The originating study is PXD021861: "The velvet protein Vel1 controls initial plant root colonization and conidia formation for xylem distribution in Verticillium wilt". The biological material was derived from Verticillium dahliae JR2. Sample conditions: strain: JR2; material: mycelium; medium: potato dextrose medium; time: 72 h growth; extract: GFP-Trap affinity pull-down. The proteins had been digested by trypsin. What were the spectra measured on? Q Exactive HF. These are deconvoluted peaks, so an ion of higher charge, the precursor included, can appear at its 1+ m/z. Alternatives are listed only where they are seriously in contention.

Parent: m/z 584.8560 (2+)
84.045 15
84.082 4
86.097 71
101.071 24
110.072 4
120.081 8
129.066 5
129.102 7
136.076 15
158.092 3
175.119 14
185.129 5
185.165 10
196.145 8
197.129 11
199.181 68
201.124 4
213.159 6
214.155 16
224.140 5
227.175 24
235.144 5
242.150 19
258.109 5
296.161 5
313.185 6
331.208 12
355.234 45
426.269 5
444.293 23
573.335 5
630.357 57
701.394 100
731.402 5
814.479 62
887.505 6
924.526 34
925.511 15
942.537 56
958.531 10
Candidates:
* LIQIAGELGVR - almost certain
Modified residues: none
Explained intensity: 86%
Backbone bonds with an ion: 8 of 10
Neutral mass: 1167.697 Da
Ions assigned: 84.045 E-H2O immonium, 86.097 L/I immonium, 101.071 Q immonium, 129.066 internal-AG, 158.092 y1-NH3, 175.119 y1, 185.129 internal-IA, 199.181 a2, 214.155 internal-IQ-CO, 227.175 b2, 242.150 internal-IQ, 258.109 internal-AGE, 313.185 internal-QIA, 331.208 y3, 355.234 b3, 426.269 internal-IQIA, 444.293 y4, 573.335 y5, 630.357 y6, 701.394 y7, 814.479 y8, 924.526 y9-H2O, 925.511 y9-NH3, 942.537 y9